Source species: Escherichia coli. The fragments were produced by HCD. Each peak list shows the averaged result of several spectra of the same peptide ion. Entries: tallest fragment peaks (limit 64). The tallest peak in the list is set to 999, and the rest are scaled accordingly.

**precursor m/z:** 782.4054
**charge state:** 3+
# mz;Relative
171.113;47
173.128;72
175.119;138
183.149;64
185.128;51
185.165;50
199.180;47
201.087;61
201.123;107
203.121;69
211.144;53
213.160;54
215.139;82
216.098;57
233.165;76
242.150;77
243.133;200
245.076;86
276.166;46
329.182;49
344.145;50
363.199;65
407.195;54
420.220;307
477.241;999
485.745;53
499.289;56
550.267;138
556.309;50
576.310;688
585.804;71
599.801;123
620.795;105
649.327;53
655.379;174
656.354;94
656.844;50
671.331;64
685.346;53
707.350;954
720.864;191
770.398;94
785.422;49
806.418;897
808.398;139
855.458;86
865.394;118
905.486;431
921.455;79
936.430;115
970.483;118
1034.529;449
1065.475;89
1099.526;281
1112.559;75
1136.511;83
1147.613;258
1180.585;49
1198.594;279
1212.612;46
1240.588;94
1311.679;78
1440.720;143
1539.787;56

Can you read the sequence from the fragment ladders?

A precursor at m/z 782.4054 with charge 3+ means a neutral mass of 2344.194 Da.

y ladder from the C-terminus, baseline water + proton = 19.018:
y1 175.119: +156.101 = R
y2 276.166: +101.047 = T
y3 363.199: +87.033 = S
y4 420.220: +57.021 = G
y5 477.241: +57.021 = G
y6 576.310: +99.069 = V
y7 707.350: +131.040 = M
y8 806.418: +99.068 = V
y9 905.486: +99.068 = V
y10 1034.529: +129.043 = E
y11 1147.613: +113.084 = L/I
MH+ exceeds the last y ion by 1197.59, corresponding to a stretch of undetermined residues

b fragments, read from the N-terminus, starting with one proton (1.007):
b2 185.128: +184.121 = tentatively A + L/I, order unknown
b(n) 499.289: +314.161 = tentatively K + W, order unknown
b(n) 556.309: +57.020 = G
b(n) 655.379: +99.070 = V
b(n) 855.458: +200.079 = tentatively A + E, or C + P, order unknown
b(n) 970.483: +115.025 = D
b(n) 1099.526: +129.043 = E
b(n) 1198.594: +99.068 = V
b(n) 1311.679: +113.085 = L/I
b(n) 1440.720: +129.041 = E
b(n) 1539.787: +99.067 = V

Partial sequence: <184.121><314.161>GV<200.079>DEVLEVVMVGGSTR. Mass does not tell L from I, so L stands for either.

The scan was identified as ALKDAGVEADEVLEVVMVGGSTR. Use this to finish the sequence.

184.121: AL, 184.121 by calculation
314.161: KDA, 314.159 by calculation
200.079: EA, 200.080 by calculation
Total: 2344.194 Da calculated, 2344.194 Da from the precursor.

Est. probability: 0.99
Peak labels: y1 = 175.12, b2 = 185.13, internal-VL-28 = 185.17, internal-EA = 201.09, internal-VL = 213.16, internal-LE-28 = 215.14, internal-LE = 243.13, internal-DE = 245.08, y2 = 276.17, internal-DEV = 344.15, y3 = 363.20, y4 = 420.22, y5 = 477.24, b10^2+ = 485.75, b5 = 499.29, b11^2+ = 550.27, b6 = 556.31, y6 = 576.31, b12^2+ = 599.80, b7 = 655.38, y7 = 707.35, b14^2+ = 720.86, b15^2+ = 770.40, y8 = 806.42, b9 = 855.46, y9 = 905.49, b10 = 970.48, y10 = 1034.53, b11 = 1099.53, y11 = 1147.61, b12-18 = 1180.59, b12 = 1198.59, b13 = 1311.68, b14 = 1440.72, b15 = 1539.79